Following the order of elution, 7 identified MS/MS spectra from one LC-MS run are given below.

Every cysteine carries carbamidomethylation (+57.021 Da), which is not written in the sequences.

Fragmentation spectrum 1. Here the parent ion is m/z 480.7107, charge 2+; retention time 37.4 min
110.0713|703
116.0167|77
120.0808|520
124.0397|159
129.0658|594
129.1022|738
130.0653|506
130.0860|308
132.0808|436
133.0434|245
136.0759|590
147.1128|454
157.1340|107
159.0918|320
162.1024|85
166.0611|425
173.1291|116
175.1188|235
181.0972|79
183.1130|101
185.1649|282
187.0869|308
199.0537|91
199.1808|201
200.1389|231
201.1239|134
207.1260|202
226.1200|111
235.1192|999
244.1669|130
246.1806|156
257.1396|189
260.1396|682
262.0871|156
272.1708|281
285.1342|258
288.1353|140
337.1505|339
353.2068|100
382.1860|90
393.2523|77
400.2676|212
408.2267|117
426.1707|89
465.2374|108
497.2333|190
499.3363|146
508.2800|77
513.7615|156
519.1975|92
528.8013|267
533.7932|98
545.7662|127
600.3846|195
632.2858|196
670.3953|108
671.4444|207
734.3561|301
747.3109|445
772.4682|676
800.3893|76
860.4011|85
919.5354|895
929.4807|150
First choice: CEYDFVK
Assignment confidence: 85%
Mods: only the fixed ones; Precursor error: +1.0 ppm; Stretches of unproven order: E2-Y3
Assignments: y1-H2O (129.1022), imm. Y (136.0759), imm. F (120.0808), y1 (147.1128), y1-NH3 (130.0860), a1 (133.0434), y2 (246.1806), a2 (262.0871), y4 (508.2800), y3 (393.2523), y6 (800.3893)

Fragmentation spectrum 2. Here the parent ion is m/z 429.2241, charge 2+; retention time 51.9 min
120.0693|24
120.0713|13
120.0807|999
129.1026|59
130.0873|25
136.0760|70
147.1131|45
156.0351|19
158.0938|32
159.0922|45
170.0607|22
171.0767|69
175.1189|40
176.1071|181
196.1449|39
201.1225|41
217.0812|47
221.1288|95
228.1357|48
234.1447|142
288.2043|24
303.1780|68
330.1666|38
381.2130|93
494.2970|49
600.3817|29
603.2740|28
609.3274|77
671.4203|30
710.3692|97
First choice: FTDLFSK
Assignment confidence: 99%
Mods: none; Precursor error: +0.7 ppm; Stretches of unproven order: none
Assignments: imm. F (120.0807), y2 (234.1447), y6 (710.3692), a2 (221.1288), y3 (381.2130), y5 (609.3274), y1-H2O (129.1026), y4 (494.2970), int TD (217.0812), y1 (147.1131), int TDL (330.1666), y1-NH3 (130.0873)

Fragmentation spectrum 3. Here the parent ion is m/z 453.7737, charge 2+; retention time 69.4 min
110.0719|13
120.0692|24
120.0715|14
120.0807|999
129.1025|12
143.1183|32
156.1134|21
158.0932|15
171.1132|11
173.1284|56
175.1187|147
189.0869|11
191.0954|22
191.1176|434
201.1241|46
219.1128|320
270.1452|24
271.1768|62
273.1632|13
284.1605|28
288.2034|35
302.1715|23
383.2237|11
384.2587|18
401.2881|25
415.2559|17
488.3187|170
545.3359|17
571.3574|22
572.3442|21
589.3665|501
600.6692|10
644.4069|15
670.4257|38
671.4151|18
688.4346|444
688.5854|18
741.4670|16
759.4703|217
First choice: FAVTSILR
Assignment confidence: 99%
Mods: none; Precursor error: -0.7 ppm; Stretches of unproven order: none
Assignments: imm. F (120.0807), y5 (589.3665), y6 (688.4346), a2 (191.1176), b2 (219.1128), y7 (759.4703), y4 (488.3187), y1 (175.1187), y2-NH3 (271.1768), int VT-CO (173.1284), int VT (201.1241), y6-H2O (670.4257), y2 (288.2034), int AV-CO (143.1183), int TSI-H2O (284.1605), y3 (401.2881), int TSI (302.1715), y5-H2O (571.3574), y5-NH3 (572.3442), y3-NH3 (384.2587), int TSIL (415.2559), y7-H2O (741.4670), y1-NH3 (158.0932), int TS (189.0869), int AV (171.1132)

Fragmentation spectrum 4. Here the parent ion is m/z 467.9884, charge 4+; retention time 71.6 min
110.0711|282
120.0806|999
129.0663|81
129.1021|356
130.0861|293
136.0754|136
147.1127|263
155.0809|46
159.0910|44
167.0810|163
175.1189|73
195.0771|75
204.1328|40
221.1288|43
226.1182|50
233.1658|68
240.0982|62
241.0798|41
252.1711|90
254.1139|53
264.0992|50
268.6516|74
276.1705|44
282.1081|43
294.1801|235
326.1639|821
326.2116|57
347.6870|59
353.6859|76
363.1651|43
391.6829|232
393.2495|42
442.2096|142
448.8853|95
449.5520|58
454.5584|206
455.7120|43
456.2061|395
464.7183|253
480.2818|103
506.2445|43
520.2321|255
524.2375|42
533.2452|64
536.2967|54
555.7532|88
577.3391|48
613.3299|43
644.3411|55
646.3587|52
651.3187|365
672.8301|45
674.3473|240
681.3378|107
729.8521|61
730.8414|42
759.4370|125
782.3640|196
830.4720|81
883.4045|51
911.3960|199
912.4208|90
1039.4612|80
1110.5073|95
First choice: HRLEDMEQALS[Dehydrated]PSVFK
Assignment confidence: 90%
Mods: dehydration on S11; Precursor error: -0.3 ppm; Stretches of unproven order: H1-L3
Assignments: imm. F (120.0806), b5^2+ (326.1639), b7^2+ (456.2061), b5 (651.3187), y1-H2O (129.1021), y1-NH3 (130.0861), imm. H (110.0711), y1 (147.1127), b8^2+ (520.2321), y2 (294.1801), b6^2+ (391.6829), b7 (911.3960), b6 (782.3640), int S[Dehydrated]P (167.0810), y7 (759.4370), y4 (480.2818), b9 (1110.5073), b9^2+ (555.7532), y8 (830.4720), b8 (1039.4612), b4^2+ (268.6516), b13-H2O^2+ (729.8521), b4 (536.2967), int S[Dehydrated]PS (254.1139), y6 (646.3587), a7 (883.4045), y5 (577.3391), y2-H2O (276.1705), y3 (393.2495), b3^2+ (204.1328)

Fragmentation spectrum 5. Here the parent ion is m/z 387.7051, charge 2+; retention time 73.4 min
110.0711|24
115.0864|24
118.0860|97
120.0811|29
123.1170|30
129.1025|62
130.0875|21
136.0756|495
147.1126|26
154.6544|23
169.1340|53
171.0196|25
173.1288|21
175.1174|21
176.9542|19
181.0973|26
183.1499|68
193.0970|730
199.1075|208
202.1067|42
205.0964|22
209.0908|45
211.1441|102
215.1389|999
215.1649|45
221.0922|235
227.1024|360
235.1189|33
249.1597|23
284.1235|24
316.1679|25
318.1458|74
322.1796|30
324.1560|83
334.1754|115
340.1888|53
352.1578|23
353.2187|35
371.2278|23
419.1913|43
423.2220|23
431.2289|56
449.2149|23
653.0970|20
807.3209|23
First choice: GYLPEPV
Assignment confidence: 95%
Mods: none; Precursor error: -0.4 ppm; Stretches of unproven order: G1-Y2
Assignments: y2 (215.1389), a2 (193.0970), imm. Y (136.0756), int PE (227.1024), b2 (221.0922), int PE-CO (199.1075), b3 (334.1754), int LP (211.1441), y1 (118.0860), int PEP (324.1560), int LP-CO (183.1499), b4 (431.2289), int LPE (340.1888), int PE-H2O (209.0908), b3-H2O (316.1679), y4-H2O (423.2220)

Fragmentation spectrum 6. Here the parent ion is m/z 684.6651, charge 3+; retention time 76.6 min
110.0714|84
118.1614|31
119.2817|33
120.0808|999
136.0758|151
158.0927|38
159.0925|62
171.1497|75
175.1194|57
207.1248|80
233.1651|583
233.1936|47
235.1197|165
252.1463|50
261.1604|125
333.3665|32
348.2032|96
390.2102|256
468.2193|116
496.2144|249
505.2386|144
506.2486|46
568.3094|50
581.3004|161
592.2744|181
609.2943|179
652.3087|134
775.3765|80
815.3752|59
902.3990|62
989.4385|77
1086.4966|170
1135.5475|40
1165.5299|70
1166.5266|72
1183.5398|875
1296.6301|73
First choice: FLSSSPHLPPSSYFN[Deamidated]ASGR
Assignment confidence: 99%
Mods: deamidation on N15; Precursor error: -0.7 ppm; Stretches of unproven order: F1-L2, S3-H7, A16-G18
Assignments: imm. F (120.0808), y11 (1183.5398), a2 (233.1651), y4 (390.2102), y11^2+ (592.2744), y10 (1086.4966), int PH (235.1197), imm. Y (136.0758), y5 (505.2386), y6 (652.3087), b2 (261.1604), int PHL (348.2032), imm. H (110.0714), int PH-CO (207.1248), y9 (989.4385), y12 (1296.6301), y11-NH3 (1166.5266), y11-H2O (1165.5299), y8 (902.3990), y7 (815.3752), y1 (175.1194), y1-NH3 (158.0927)

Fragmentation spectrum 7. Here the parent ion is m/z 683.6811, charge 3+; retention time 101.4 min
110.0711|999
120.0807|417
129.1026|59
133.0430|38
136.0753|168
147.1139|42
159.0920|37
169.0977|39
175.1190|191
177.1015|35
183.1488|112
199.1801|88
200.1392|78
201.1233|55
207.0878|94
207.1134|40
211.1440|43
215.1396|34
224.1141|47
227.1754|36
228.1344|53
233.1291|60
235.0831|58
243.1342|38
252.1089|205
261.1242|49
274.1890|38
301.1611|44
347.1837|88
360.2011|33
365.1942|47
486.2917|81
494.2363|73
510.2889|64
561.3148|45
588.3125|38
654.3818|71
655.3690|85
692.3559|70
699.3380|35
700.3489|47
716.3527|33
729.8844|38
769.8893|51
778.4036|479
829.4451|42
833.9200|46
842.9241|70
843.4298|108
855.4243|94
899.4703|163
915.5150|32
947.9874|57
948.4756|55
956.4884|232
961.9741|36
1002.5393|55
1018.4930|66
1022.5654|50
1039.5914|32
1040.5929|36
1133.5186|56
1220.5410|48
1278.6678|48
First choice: HNLEPYFESFINNLRR
Assignment confidence: 90%
Mods: none; Precursor error: -0.7 ppm; Stretches of unproven order: Y6-E8, S9-R15
Assignments: imm. H (110.0711), y12^2+ (778.4036), imm. F (120.0807), y15^2+ (956.4884), b2 (252.1089), y1 (175.1190), imm. Y (136.0753), y14^2+ (899.4703), y13^2+ isotope (843.4298), b3-H2O (347.1837), y5-NH3 (655.3690), int NL-CO (200.1392), b4 (494.2363), y13^2+ (842.9241), y8^2+ (510.2889), int PY-CO (233.1291), b2-NH3 (235.0831), y8-NH3 (1002.5393), int NL (228.1344), y12-NH3^2+ (769.8893), int PY (261.1242), y10-NH3 (1278.6678), a2 (224.1141), b3 (365.1942), y13-H2O^2+ (833.9200), y11^2+ (729.8844), int LE (243.1342), int LE-CO (215.1396), y7-NH3 (915.5150)

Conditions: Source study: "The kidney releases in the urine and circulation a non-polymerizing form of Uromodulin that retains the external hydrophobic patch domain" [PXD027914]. Sample from Homo sapiens. Sample conditions: material: urine; method: Orbitrap Exploris 480, FAIMS 3 compensation voltages, 180 min gradient. Proteolysis: trypsin. The fragments were produced by HCD.